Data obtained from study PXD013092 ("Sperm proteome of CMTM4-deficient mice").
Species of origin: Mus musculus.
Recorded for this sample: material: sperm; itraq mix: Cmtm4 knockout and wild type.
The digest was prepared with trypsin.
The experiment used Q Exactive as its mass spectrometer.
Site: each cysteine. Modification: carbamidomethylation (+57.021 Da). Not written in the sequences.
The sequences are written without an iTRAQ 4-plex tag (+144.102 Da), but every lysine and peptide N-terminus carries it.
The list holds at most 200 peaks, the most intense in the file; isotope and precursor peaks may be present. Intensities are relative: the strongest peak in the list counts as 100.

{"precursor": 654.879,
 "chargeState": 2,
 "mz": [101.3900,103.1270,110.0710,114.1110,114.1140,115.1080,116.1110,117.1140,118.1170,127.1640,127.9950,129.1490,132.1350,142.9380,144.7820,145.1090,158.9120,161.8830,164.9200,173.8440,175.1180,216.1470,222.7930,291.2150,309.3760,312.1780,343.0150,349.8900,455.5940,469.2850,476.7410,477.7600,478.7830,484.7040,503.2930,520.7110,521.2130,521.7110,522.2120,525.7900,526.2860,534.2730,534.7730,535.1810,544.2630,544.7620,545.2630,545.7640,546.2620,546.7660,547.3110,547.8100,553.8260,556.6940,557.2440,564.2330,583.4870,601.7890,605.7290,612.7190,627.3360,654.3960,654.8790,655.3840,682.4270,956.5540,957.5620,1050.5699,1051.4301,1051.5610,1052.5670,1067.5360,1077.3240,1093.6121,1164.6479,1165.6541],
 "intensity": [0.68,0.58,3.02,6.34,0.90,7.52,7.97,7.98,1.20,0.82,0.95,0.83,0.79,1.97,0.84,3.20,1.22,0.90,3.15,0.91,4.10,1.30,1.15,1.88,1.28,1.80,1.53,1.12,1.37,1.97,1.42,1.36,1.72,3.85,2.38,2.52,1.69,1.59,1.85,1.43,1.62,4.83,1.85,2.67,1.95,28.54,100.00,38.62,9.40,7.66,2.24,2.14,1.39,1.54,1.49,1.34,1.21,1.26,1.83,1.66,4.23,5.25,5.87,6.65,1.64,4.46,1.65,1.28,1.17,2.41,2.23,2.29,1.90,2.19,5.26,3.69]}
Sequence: AHGKPFAHR, probability 0.90
PTMs: only the fixed ones | Chemical formula: C54[13C]6H93N19[15N]2O12 | Calculated mass: 1307.7455 Da | Matched intensity: 22% | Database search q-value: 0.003 | Order taken from the database: G3-K4, P5-A7
Marked peaks: y1+ = 175.1180; y2+ = 312.1780; y5+ = 627.3360; y7+ = 956.5540; y7++ = 478.7830; y8+ = 1093.6121; y8++ = 547.3110; b1+ = 216.1470; b4+ = 682.4270; p++ = 654.8790; imm. H = 110.0710; intact tag = 145.1090; reporter = 114.1110; reporter = 114.1140; reporter = 115.1080; reporter = 116.1110; reporter = 117.1140; reporter isotope = 118.1170; y8++ isotope = 547.8100; p++ isotope = 655.3840; y7+ isotope = 957.5620